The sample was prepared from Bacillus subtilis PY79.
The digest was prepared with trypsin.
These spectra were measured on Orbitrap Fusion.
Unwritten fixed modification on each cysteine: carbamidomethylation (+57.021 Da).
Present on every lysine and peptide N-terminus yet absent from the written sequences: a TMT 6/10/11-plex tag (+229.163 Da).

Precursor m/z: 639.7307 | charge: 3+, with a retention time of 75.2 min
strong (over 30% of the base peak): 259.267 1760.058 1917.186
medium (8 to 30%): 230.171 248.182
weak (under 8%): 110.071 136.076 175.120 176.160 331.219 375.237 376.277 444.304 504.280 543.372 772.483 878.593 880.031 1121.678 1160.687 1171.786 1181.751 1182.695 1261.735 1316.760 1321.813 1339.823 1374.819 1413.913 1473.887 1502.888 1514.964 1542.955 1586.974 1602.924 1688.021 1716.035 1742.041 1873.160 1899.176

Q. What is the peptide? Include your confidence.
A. TIVLTGKLEELSR (confidence 0.99)

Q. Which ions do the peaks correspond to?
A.
175.120: y1
230.171: intact tag
331.219: b1
375.237: y3
444.304: b2
504.280: y4
543.372: b3
1160.687: y8
1171.786: b7
1261.735: y9
1374.819: y10
1413.913: b9
1473.887: y11
1514.964: a10
1542.955: b10
1586.974: y12
1917.186: parent

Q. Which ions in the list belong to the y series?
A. y1, y3, y4, y8, y9, y10, y11 and y12.

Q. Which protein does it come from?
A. DNA ligase (ligA, O31498), residues 599 to 611.